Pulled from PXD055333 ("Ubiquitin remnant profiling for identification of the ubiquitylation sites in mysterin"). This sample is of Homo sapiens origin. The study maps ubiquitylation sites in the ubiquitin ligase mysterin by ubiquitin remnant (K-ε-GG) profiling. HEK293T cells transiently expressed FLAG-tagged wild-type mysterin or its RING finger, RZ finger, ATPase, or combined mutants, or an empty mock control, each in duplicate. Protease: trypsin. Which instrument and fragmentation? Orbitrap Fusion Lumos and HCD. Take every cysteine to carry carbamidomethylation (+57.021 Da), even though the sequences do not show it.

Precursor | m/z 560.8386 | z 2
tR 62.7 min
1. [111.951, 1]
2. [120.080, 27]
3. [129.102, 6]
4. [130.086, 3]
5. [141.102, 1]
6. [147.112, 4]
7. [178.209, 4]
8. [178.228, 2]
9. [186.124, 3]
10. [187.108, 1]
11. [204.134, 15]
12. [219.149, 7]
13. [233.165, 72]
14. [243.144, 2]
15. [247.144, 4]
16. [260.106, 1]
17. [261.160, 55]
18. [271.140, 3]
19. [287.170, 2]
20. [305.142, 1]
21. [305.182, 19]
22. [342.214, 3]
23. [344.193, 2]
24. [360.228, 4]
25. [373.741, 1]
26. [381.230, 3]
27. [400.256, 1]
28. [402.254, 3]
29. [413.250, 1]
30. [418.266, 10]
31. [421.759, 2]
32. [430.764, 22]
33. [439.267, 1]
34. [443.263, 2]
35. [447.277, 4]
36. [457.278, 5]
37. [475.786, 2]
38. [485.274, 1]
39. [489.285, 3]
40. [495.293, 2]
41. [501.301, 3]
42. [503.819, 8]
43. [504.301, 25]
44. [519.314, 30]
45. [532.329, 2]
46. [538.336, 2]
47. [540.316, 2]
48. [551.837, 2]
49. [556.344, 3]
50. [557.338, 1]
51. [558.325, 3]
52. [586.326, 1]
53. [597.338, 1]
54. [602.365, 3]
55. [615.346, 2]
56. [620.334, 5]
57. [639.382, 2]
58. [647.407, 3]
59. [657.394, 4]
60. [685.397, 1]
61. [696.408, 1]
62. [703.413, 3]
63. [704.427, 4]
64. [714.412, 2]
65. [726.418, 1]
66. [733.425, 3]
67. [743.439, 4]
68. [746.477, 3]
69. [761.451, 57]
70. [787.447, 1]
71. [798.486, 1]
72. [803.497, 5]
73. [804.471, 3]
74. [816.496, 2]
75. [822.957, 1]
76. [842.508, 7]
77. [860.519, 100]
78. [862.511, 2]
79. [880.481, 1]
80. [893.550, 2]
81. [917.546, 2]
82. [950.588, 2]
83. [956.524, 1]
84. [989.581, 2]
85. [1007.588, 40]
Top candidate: IFVK[GG]TLTGK (99%)
Chemical formula: C52H89N13O14
Calculated monoisotopic mass: 1119.6652 Da
Precursor error: -2.3 ppm
Explained intensity: 86%
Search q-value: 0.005
Order taken from the database: none
Assigned peaks:
- F immonium, 120.080
- y1-H2O, 129.102
- y1-NH3, 130.086
- y1, 147.112
- y2-H2O, 186.124
- y2-NH3, 187.108
- y2, 204.134
- int. FV-CO, 219.149
- a2, 233.165
- int. FV, 247.144
- b2, 261.160
- y3-H2O, 287.170
- y3, 305.182
- b3-H2O, 342.214
- int. K[GG]T, 344.193
- b3, 360.228
- y6²⁺, 381.230
- y4-H2O, 400.256
- y4, 418.266
- y7-H2O²⁺, 421.759
- y7²⁺, 430.764
- int. K[GG]TL-H2O, 439.267
- int. VK[GG]T, 443.263
- int. K[GG]TL, 457.278
- int. FVK[GG], 489.285
- y8-H2O²⁺, 495.293
- y5-H2O, 501.301
- y8²⁺, 504.301
- y5, 519.314
- precursor-H2O²⁺, 551.837
- int. VK[GG]TL, 556.344
- int. K[GG]TLT, 558.325
- b4, 602.365
- b5-H2O, 685.397
- b5, 703.413
- y6-H2O, 743.439
- y6, 761.451
- b6-H2O, 798.486
- b6, 816.496
- y7-H2O, 842.508
- y7, 860.519
- b7, 917.546
- y8-H2O, 989.581
- y8, 1007.588